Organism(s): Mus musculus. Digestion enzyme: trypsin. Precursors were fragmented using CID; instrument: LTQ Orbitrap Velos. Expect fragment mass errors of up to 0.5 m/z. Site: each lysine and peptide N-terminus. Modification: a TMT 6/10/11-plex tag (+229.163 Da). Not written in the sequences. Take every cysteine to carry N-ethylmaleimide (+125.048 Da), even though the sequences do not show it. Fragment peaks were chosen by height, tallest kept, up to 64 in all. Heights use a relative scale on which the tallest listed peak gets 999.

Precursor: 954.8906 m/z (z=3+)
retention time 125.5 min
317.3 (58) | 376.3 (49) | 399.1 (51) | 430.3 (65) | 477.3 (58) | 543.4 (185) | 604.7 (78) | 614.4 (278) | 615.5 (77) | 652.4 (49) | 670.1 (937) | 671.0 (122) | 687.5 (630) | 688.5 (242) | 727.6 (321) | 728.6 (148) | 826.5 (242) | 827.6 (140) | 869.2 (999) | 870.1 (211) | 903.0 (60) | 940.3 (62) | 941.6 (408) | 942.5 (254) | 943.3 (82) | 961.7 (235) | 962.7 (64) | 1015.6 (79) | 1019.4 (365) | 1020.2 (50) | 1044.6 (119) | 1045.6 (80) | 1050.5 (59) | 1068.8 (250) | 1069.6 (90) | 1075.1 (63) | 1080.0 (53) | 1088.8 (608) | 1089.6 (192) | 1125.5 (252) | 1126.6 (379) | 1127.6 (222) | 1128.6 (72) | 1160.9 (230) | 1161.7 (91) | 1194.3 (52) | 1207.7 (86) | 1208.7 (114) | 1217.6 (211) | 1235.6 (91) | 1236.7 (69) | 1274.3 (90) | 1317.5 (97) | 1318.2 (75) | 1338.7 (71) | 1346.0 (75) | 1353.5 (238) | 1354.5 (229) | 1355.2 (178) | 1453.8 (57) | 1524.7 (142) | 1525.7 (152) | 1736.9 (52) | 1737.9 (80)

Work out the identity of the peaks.
869.2 = y_10++; 670.1 = y_7++; 687.5 = y_4+; 1088.8 = b_15++; 941.6 = b_7+; 1126.6 = b_9+; 1019.4 = y_13++; 727.6 = b_5+ or y_8++; 614.4 = b_4+; 942.5 = b_7+ isotope; 1125.5 = y_15++; 1068.8 = y_14++; 826.5 = b_6+; 688.5 = y_4+ isotope; 961.7 = y_12++; 1160.9 = y_16++; 1127.6 = b_9+ isotope; 1217.6 = y_17++; 543.4 = b_3+; 1525.7 = b_12+ isotope; 1524.7 = b_12+; 827.6 = b_6+ isotope; 1044.6 = y_5+; 1208.7 = y_17-NH3++ or y_17-H2O++; 1207.7 = y_6+; 1045.6 = y_5+ isotope; 604.7 = y_6++; 615.5 = b_4+ isotope; 1338.7 = y_7+; 430.3 = b_2+; 317.3 = b_1+; 477.3 = y_2+; 1453.8 = y_8+; 1736.9 = y_10+; 376.3 = y_1+

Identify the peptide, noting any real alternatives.
SILALVDGQPWDMYKPLTK
Est. probability: 0.99
Other contenders: nothing close

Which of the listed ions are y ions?
y1, y2, y4, y5, y6, y7, y8, y10, y12, y13, y14, y15, y16 and y17.

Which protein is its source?
Large ribosomal subunit protein mL39 (Mrpl39, Q9JKF7), residues 100 to 118.

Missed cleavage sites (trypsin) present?
No missed sites.